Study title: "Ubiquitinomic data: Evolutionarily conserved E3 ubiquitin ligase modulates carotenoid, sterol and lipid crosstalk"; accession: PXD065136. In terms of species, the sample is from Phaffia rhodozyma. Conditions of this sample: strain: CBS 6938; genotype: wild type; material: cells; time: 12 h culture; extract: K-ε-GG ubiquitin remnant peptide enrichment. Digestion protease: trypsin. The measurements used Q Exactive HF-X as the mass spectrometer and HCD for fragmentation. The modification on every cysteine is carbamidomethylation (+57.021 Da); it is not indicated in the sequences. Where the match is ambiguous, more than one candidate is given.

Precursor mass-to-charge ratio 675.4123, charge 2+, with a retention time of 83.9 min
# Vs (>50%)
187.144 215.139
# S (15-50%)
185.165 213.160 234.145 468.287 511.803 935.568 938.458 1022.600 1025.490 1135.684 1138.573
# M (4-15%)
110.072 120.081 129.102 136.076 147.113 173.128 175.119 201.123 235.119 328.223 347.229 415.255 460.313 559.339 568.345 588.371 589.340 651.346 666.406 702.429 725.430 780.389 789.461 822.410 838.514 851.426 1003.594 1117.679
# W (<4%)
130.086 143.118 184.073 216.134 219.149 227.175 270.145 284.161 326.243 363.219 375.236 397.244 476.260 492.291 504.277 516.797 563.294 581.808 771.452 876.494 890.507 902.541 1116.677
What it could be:
* TILSPLHQLLSK 99%
Mods: none
Precursor error: +1.6 ppm
Matched intensity: 68%
Bond coverage: 10 of 11
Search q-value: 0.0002
Taxon: Phaffia rhodozyma
Observed mass: 1348.810 Da
Assigned peaks: 147.113 (y1) | 234.145 (y2) | 347.229 (y3) | 460.313 (y4) | 588.371 (y5) | 725.430 (y6) | 363.219 (y6^2) | 838.514 (y7) | 935.568 (y8) | 468.287 (y8^2) | 1022.600 (y9) | 511.803 (y9^2) | 1135.684 (y10) | 568.345 (y10^2) | 215.139 (b2) | 328.223 (b3) | 415.255 (b4) | 890.507 (b8) | 1003.594 (b9) | 1116.677 (b10) | 129.102 (y1-18) | 130.086 (y1-17) | 216.134 (y2-18) | 1117.679 (y10-18) | 559.339 (y10-18^2) | 397.244 (b4-18) | 187.144 (a2) | 666.406 (parent-18^2) | 173.128 (internal LS-28) | 201.123 (internal LS) | 227.175 (internal IL) | 476.260 (internal PLHQ) | 492.291 (internal LHQL) | 702.429 (internal PLHQLL) | 110.072 (immonium H)